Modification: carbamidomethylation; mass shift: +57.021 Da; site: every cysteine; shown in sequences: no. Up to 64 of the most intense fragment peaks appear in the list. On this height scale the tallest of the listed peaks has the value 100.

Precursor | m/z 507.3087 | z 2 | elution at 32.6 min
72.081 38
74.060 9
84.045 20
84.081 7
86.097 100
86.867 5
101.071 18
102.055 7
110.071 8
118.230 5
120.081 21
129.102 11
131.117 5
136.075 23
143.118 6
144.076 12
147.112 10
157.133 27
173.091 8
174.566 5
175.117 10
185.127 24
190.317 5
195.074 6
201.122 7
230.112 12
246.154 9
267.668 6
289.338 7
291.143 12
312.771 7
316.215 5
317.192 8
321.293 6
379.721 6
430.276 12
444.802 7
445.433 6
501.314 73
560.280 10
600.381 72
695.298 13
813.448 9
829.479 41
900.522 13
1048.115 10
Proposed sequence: IATQVALAAR
ID confidence: very strong
Modifications: none
Molecular formula: C44H80N14O13
Theoretical neutral mass: 1012.6029 Da
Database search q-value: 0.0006
Precursor neutral mass: 1012.603 Da
Order not fixed by the main ion series: T3-Q4
Annotated peaks:
mz,ion
72.081,immonium V
74.060,immonium T
84.045,immonium Q-17
86.097,immonium L/I
101.071,immonium Q
157.133,a2
173.091,int(AT)
175.117,y1
185.127,b2
230.112,int(TQ)
246.154,y2
317.192,y3
430.276,y4
501.314,y5
600.381,y6
829.479,y8
900.522,y9

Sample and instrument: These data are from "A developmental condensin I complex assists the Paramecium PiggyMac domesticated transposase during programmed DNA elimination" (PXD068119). Sample species: Paramecium tetraurelia. The proteins were cleaved with trypsin. The measurements were made on timsTOF Pro 2.